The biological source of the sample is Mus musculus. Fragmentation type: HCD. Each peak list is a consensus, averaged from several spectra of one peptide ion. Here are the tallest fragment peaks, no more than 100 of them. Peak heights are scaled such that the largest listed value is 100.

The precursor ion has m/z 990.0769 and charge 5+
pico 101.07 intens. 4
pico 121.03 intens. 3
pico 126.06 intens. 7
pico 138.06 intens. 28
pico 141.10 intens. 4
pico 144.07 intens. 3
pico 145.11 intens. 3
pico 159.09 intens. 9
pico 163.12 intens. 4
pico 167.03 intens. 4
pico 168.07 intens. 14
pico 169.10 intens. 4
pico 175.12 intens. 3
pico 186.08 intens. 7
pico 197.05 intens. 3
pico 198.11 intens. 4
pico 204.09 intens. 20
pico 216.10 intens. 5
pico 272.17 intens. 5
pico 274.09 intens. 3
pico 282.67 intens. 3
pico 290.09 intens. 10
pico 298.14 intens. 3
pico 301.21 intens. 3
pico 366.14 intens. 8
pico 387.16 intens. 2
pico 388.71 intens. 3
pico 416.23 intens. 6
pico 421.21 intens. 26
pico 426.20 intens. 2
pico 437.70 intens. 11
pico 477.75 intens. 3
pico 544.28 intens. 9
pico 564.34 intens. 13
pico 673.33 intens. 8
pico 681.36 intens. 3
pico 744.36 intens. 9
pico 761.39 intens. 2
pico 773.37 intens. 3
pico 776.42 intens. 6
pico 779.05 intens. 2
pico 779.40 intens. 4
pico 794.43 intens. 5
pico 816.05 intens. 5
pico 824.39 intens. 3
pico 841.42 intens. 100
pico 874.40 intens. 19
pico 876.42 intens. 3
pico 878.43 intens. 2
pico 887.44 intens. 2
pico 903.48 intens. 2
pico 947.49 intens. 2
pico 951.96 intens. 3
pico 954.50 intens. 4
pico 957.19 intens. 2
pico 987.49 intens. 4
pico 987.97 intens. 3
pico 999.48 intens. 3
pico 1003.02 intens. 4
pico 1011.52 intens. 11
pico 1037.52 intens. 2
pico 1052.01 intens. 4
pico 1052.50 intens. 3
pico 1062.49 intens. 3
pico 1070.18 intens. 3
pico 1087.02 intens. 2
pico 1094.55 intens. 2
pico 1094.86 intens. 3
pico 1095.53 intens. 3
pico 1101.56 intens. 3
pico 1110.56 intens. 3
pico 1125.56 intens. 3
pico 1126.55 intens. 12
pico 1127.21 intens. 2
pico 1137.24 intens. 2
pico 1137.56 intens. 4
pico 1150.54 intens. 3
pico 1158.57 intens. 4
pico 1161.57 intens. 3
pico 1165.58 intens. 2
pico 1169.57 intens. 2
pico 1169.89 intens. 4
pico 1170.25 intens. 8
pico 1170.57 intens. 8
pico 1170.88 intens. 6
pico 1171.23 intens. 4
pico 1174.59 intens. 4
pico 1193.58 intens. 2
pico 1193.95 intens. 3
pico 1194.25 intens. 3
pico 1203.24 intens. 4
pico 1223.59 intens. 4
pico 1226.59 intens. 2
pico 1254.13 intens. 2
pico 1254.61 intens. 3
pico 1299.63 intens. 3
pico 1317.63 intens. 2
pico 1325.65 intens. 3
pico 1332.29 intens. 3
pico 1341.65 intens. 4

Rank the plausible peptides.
{"(itraq4)-RPPS(ph)PDPNTK(itraq4)VSEEAESQQWDTSK(itraq4)GDQVSQNGLPAEQGSPR": "99%"}

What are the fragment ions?
841.42: y8
421.21: y8^2+
874.40: b6
564.34: b4-H3PO4
1011.52: y10
437.70: b6^2+
159.09: immonium W
744.36: y7
544.28: y5
673.33: y6
776.42: b6-H3PO4
416.23: y4
272.17: y2
216.10: NT internal
816.05: b19^3+
101.07: immonium Q
169.10: PA internal
954.50: y9
1169.89: b27^3+
1223.59: b19^2+
1003.02: b16-H3PO4^2+
141.10: PA-CO internal
1174.59: b19-H3PO4^2+
987.49: b15^2+
1052.01: b16^2+
773.37: b18^3+
951.96: b14^2+
1150.54: b18-H2O^2+
1052.50: b16^2+ iso1
175.12: y1
298.14: PAE internal
824.39: y8-NH3
388.71: b6-H3PO4^2+
477.75: y9^2+
1110.56: b18-H3PO4^2+
145.11: intact tag
301.21: b1
1125.56: y11
282.67: b4-H3PO4^2+
1087.02: b17-NH3^2+
426.20: PAEQ internal
387.16: SQNG internal
1127.21: b26^3+
887.44: b13^2+